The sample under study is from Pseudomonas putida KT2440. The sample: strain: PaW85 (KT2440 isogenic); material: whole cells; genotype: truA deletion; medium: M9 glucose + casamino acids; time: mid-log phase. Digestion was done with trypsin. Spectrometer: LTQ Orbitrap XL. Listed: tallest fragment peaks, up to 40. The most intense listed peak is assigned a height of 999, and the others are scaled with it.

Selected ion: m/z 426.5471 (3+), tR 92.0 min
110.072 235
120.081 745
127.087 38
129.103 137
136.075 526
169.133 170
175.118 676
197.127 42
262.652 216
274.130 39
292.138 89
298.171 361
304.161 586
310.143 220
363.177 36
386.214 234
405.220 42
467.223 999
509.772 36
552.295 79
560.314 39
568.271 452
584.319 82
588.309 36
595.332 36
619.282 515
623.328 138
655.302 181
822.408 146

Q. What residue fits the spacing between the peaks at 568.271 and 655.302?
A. The gap is 87.031, which matches serine (S), residue mass 87.032.

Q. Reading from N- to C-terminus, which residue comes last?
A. Arginine, written R.

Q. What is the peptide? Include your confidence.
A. GPHLFASTYER (near certain)

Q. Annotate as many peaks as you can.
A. 175.118 is y1; 304.161 is y2; 467.223 is y3; 568.271 is y4; 655.302 is y5; 292.138 is b3; 405.220 is b4; 552.295 is b5; 623.328 is b6; 274.130 is b3-H2O; 127.087 is a2; 595.332 is a6; 110.072 is imm. H; 120.081 is imm. F; 136.075 is imm. Y

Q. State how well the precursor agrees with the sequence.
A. The calculated m/z equals 426.5473; accordingly, the error equals -0.4 ppm.

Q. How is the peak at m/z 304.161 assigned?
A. What appears at m/z 304.161 is y2, namely the last 2 residues (ER), charge 1+.